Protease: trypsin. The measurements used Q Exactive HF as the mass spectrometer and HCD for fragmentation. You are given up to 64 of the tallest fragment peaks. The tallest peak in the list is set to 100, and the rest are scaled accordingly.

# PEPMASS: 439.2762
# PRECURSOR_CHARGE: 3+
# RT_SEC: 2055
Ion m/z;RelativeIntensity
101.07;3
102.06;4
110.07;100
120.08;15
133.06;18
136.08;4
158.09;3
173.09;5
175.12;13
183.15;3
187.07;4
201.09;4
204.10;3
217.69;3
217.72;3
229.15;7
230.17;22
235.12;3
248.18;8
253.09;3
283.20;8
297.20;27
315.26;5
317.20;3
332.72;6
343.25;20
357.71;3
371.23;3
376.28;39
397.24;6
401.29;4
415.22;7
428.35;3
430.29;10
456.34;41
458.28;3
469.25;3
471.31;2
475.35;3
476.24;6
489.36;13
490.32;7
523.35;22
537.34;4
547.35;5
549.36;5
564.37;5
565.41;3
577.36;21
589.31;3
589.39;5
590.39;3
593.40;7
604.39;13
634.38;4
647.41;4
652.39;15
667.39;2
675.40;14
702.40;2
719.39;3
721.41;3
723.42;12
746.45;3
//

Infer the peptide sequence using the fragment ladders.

Precursor at m/z 439.2762 and 3+, hence neutral mass 1314.807 Da.

The y series is read from the C-terminus and starts from water plus a proton (19.018):
y1 376.28: +357.26 = K(+229.16)
y2 523.35: +147.07 = F
y3 652.39: +129.04 = E
y4 723.42: +71.03 = A
Between the last y ion and the whole peptide (MH+): 592.39 = an unresolved gap

b ions read from the N-terminal end; the starting point is a proton (1.007):
b1 343.25: +342.24 = L/I with the terminal +229.16
b2 456.34: +113.09 = L/I
b3 593.40: +137.06 = H

We match the spectrum to (tmt)-LLHAEFK(tmt), calculated mass 1314.807 Da. The steps do not tell L from I, so the letters chosen there are not shown by the ladders.

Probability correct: 99%
Identified fragments:
- y1, 376.28
- y2, 523.35
- y3, 652.39
- y4, 723.42
- b1, 343.25
- b2, 456.34
- b3, 593.40
- b3^2, 297.20
- b4^2, 332.72
- b5^2, 397.24
- y3-18, 634.38
- a1, 315.26
- a2, 428.35
- a3, 565.41
- internal AE-28, 173.09
- internal AE, 201.09
- Imm-E, 102.06
- Imm-H, 110.07
- Imm-F, 120.08
- intact tag, 230.17